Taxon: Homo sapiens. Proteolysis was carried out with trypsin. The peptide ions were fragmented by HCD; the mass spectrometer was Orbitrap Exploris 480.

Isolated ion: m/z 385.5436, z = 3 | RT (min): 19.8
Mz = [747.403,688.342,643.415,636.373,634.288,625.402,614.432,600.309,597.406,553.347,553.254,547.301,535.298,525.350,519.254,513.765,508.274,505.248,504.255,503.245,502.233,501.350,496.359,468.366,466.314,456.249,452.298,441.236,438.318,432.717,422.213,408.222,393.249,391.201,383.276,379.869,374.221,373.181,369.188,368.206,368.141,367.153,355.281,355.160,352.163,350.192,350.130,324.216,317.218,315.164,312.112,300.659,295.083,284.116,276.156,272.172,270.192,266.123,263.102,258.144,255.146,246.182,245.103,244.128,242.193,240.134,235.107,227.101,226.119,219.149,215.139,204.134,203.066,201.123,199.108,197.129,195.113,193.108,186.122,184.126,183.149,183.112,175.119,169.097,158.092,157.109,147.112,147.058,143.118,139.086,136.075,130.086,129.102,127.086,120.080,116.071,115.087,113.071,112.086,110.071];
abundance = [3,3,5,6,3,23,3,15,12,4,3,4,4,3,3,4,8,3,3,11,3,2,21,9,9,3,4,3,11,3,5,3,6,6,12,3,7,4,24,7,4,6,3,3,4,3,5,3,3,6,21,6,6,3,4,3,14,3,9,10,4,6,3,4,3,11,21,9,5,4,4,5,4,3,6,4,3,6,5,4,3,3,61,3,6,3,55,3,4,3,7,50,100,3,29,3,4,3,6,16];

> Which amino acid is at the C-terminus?
Lysine (K).

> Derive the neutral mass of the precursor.
Taking the proton mass 1.00728 off the m/z and then multiplying by 3 gives 1153.609 Da.

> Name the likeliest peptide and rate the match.
#1 KDFQKDFVK (99%)

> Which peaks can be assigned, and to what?
m/z 120.080: imm F
m/z 129.102: y1-H2O
m/z 130.086: y1-NH3
m/z 147.112: y1
m/z 197.129: y3^2
m/z 226.119: b2-H2O
m/z 227.101: b2-NH3
m/z 244.128: b2
m/z 246.182: y2
m/z 373.181: b3-H2O
m/z 379.869: precursor-NH3^3
m/z 391.201: b3
m/z 393.249: y3
m/z 456.249: y7^2
m/z 502.233: b4-NH3
m/z 505.248: y8-NH3^2
m/z 508.274: y4
m/z 513.765: y8^2
m/z 519.254: b4
m/z 636.373: y5
m/z 747.403: y6-NH3

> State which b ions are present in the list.
b2, b3 and b4.

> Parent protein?
General transcription factor II-I (GTF2I, P78347), residues 70 to 78.

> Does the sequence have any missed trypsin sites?
Uncut after K1 and K5; total 2.

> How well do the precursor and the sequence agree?
A theoretical m/z of 385.5450 puts the error at -3.6 ppm.